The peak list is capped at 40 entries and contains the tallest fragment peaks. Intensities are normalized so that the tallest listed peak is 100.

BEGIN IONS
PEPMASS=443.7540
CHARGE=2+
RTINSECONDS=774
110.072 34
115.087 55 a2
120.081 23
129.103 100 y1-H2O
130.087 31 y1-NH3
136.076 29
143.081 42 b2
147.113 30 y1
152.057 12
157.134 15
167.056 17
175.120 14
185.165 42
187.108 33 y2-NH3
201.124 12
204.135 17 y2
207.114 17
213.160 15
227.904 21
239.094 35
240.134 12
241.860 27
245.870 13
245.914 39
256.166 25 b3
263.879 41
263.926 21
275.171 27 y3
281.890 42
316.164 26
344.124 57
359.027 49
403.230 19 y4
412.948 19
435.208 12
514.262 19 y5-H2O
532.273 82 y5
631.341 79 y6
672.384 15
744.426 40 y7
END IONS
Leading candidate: AALVEQAGK 99%
Theoretical neutral mass: 885.4920 Da | Matched intensity: 48% | Bond coverage: 7 of 8 | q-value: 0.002 | Precursor neutral mass: 885.493 Da

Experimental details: Cleavage enzyme: trypsin. Acquired on Q Exactive with HCD.